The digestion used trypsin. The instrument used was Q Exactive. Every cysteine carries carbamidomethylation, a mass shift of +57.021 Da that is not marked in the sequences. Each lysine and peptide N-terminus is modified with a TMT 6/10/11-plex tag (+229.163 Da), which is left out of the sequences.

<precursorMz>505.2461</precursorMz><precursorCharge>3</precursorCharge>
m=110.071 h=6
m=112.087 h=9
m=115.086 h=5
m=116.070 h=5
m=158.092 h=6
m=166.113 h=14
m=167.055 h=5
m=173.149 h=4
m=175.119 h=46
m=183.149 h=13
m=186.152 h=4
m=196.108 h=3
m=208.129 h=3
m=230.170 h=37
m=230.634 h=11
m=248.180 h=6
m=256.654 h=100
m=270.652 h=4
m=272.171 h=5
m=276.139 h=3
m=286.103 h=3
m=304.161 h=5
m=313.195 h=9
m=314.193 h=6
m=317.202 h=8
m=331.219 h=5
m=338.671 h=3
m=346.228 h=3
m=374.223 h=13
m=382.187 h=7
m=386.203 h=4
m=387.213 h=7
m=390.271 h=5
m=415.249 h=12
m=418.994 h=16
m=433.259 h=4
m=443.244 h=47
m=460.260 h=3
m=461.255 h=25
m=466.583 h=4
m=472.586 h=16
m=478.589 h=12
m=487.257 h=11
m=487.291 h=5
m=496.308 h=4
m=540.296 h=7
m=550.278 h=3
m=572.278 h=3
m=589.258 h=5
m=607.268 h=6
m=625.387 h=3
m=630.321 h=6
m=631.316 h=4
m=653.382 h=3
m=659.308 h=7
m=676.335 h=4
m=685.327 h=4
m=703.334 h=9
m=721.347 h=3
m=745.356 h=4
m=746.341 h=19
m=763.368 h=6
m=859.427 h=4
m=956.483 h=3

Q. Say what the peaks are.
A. 175.119 y1, 331.219 y2, 166.113 y2^2, 460.260 y3, 230.634 y3^2, 676.335 y5, 338.671 y5^2, 763.368 y6, 382.187 y6^2, 487.257 y8^2, 317.202 b1, 374.223 b2, 158.092 y1-17, 314.193 y2-17, 572.278 y4-17, 659.308 y5-17, 745.356 y6-18, 746.341 y6-17, 859.427 y7-17, 550.278 y10-98^2, 443.244 b3-98, 540.296 b4-98, 653.382 b5-98, 956.483 b8-98, 346.228 a2, 472.586 precursor-98^3, 112.087 imm R-17, 230.170 tag ion

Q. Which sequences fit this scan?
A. SGS(ph)PISSEERR
ID confidence: very high, 99%
Also possible: -

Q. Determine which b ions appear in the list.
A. b1 and b2.

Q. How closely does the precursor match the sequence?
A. Expected m/z 505.2452; deviation +1.9 ppm.

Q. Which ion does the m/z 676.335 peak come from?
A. Identity of m/z 676.335: y5 - the last 5 residues (SEERR), charge 1+.